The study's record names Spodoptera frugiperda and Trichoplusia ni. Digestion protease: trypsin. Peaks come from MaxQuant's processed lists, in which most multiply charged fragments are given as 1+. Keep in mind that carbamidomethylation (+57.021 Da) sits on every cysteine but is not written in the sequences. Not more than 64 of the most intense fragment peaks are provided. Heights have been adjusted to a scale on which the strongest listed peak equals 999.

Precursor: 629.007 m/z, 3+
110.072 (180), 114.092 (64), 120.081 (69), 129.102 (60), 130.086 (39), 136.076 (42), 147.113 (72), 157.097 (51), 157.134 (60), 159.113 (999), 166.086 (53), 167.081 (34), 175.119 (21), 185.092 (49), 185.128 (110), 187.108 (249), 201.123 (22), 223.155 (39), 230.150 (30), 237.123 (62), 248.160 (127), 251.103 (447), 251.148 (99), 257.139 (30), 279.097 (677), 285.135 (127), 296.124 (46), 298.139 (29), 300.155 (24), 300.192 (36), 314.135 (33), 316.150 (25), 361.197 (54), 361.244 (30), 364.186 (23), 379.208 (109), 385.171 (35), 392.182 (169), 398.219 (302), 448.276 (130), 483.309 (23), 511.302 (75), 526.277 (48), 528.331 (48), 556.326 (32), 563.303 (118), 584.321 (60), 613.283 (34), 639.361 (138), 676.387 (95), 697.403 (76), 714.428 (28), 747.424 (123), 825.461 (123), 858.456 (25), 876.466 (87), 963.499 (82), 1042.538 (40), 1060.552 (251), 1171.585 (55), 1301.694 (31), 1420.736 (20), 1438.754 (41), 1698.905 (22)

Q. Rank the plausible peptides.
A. SVLFHLQPSEALDSLTK, very strong

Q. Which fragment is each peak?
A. 147.113 [y_1], 248.160 [y_2], 361.244 [y_3], 448.276 [y_4], 563.303 [y_5], 676.387 [y_6], 747.424 [y_7], 876.466 [y_8], 963.499 [y_9], 1060.552 [y_10], 1301.694 [y_12], 1438.754 [y_13], 1698.905 [y_15], 187.108 [b_2], 300.192 [b_3], 584.321 [b_5], 697.403 [b_6], 825.461 [b_7], 129.102 [y_1-H2O], 130.086 [y_1-NH3], 230.150 [y_2-H2O], 858.456 [y_8-H2O], 1042.538 [y_10-H2O], 1171.585 [y_11-NH3], 159.113 [a_2], 556.326 [a_5], 157.097 [int. PS-CO], 157.134 [int. AL-CO], 167.081 [int. PS-H2O], 185.092 [int. PS], 185.128 [int. AL], 201.123 [int. SL], 223.155 [int. HL-CO], 251.148 [int. HL], 257.139 [int. FH-CO], 285.135 [int. FH], 296.124 [int. PSE-H2O], 298.139 [int. LDS-H2O], 300.155 [int. ALD], 314.135 [int. PSE], 316.150 [int. LDS], 379.208 [int. HLQ], 385.171 [int. PSEA], 398.219 [int. LFH], 511.302 [int. LFHL], 526.277 [int. FHLQ], 613.283 [int. PSEALD], 110.072 [imm(H)], 120.081 [imm(F)]